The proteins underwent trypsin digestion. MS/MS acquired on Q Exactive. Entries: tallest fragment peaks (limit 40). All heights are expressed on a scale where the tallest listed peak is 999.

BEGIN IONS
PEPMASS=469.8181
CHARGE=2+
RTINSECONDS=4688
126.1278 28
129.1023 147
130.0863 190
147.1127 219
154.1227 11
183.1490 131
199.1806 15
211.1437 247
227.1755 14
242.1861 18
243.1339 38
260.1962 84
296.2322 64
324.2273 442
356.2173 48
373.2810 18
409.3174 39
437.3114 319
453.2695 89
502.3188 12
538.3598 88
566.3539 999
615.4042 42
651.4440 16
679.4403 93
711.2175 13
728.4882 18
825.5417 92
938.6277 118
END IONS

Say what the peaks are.
y1 147.1127
y2 260.1962
y3 373.2810
b2 243.1339
b3 356.2173
b4 453.2695
b5 566.3539
b6 679.4403
y1-18 129.1023
y1-17 130.0863
y2-18 242.1861
a5 538.3598
a6 651.4440
p 938.6277
internal LP-28 183.1490
internal IL-28 199.1806
internal LP 211.1437
internal IL 227.1755
internal ILP 324.2273
internal ILPL 437.3114

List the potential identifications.
EILPLILK
Assignment confidence: firm
Other contenders: nothing close

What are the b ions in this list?
b2, b3, b4, b5 and b6.